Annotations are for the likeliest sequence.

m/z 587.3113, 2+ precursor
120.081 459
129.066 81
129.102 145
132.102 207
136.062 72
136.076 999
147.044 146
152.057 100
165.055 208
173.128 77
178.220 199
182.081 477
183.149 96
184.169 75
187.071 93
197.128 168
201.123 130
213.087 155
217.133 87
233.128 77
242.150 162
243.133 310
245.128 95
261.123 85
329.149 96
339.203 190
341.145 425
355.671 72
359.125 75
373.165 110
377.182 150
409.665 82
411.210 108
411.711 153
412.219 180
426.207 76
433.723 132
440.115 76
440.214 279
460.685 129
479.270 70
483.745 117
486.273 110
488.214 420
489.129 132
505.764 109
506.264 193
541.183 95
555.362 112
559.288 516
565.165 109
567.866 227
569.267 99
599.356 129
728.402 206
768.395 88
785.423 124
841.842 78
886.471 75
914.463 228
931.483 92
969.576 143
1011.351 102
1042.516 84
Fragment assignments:
imm. F 120.081
y1 132.102
a2 217.133
y2-18 242.150
y2-17 243.133
b2 245.128
b4 486.273
b5 599.356
b6 728.402
b7-17 768.395
b7 785.423
a8 886.471
b8 914.463
b9 1042.516
Suggested sequence: FPIQLEGEQL, probability 0.99
Mods: none
Elemental formula: C54H84N12O17
Theoretical neutral mass: 1172.6077 Da
Matched intensity: 22%
Bond coverage: 7 of 9
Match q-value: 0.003
From protein: Unhealthy ribosome biogenesis protein 2 homolog (URB2, Q14146)
Measured neutral mass: 1172.608 Da
Order taken from the database: F1-P2, I3-Q4

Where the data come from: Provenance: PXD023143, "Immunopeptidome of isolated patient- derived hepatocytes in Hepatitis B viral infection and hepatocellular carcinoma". Species sampled: Homo sapiens. Conditions of this sample: extract: HLA-I bound peptides (immunoprecipitation). Proteolytic digestion was not part of the sample preparation. For these measurements the instrument was Orbitrap Fusion Lumos and fragmentation was done by HCD.